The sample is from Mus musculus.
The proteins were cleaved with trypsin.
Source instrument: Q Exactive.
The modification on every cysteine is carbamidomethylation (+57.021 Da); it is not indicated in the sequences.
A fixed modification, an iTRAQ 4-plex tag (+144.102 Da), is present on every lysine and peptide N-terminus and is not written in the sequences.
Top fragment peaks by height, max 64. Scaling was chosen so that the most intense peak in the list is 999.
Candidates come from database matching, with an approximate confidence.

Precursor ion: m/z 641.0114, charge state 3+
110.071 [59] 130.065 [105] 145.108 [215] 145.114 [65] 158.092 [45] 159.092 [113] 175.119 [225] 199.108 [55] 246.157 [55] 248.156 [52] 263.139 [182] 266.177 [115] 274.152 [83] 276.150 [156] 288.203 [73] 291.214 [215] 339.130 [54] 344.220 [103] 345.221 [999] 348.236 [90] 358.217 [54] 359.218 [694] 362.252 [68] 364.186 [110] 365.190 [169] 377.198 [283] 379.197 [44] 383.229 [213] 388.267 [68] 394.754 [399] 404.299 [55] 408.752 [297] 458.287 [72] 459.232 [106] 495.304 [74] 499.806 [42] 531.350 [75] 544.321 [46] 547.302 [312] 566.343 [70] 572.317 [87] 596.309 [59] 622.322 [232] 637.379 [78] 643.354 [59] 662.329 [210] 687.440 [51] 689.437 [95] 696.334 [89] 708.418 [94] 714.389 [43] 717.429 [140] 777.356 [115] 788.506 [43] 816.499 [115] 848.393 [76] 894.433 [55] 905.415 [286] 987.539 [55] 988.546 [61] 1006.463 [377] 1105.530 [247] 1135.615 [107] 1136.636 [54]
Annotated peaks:
mz,ion
175.12,y1
288.20,y2
547.30,y4
274.15,y4++
662.33,y5
777.36,y6
848.39,y7
905.42,y8
1006.46,y9
1105.53,y10
531.35,b2
266.18,b2++
717.43,b3
359.22,b3++
816.50,b4
408.75,b4++
458.29,b5++
158.09,y1-NH3
499.81,b6-H2O++
689.44,a3
788.51,a4
159.09,W immonium
145.11,whole tag
Match: KNWVVTGADDMQIR - very high
Mods: only the fixed ones
Elemental formula: C78[13C]6H137N23[15N]2O24S
Bond coverage: 11 of 13
Taxon: Mus musculus
Neutral mass: 1920.012 Da
Order taken from the database: K1-N2, M11-Q12